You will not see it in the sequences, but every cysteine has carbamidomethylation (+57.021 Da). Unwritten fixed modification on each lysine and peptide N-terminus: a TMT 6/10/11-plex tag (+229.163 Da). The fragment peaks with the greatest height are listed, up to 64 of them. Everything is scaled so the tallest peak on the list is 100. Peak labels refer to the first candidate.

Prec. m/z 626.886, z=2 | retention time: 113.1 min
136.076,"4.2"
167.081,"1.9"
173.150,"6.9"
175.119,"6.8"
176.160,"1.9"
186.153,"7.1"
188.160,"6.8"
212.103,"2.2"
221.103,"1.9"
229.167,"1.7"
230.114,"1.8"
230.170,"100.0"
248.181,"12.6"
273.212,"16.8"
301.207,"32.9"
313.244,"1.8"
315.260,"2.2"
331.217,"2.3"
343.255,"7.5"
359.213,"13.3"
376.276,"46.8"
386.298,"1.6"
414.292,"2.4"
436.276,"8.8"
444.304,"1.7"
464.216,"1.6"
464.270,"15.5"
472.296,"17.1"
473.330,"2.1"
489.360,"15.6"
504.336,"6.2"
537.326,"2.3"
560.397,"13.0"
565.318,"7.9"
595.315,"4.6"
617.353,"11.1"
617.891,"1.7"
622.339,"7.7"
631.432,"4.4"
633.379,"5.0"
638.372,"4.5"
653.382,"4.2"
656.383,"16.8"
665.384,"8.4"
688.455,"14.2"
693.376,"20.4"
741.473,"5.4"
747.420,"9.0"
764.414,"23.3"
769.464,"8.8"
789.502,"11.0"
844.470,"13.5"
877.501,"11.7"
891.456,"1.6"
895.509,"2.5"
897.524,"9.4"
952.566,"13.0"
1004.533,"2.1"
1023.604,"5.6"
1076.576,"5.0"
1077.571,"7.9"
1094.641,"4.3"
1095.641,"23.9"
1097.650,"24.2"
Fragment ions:
* 230.170 = cleaved tag
* 376.276 = y1
* 301.207 = b1
* 764.414 = b6
* 693.376 = b5
* 273.212 = a1
* 489.360 = y2
* 464.270 = b2
* 688.455 = y5
* 560.397 = y3
* 952.566 = y7
* 877.501 = b7
* 789.502 = y6
* 436.276 = a2
* 665.384 = a5
* 565.318 = b3
* 622.339 = b4
* 631.432 = y4
* 136.076 = imm Y
* 537.326 = a3
* 212.103 = internal-TGA-H2O
* 230.114 = internal-TGA
Putative IDs:
  AYTGAAIK (confidence 99%)
Molecular formula: C52[13C]8H99N11[15N]2O15 | Explained intensity: 58% | Cleavages seen: 7 of 7 | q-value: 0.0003 | Protein: Collagen alpha-6(VI) chain (COL6A6, A6NMZ7) | Stretches of unproven order: none

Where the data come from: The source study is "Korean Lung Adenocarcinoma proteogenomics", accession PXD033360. The sample is from Homo sapiens. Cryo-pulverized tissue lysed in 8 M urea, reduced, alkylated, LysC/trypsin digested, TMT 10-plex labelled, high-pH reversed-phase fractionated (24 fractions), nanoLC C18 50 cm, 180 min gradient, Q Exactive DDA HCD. Enzyme: trypsin. The spectra come from Q Exactive, and fragmentation was by HCD.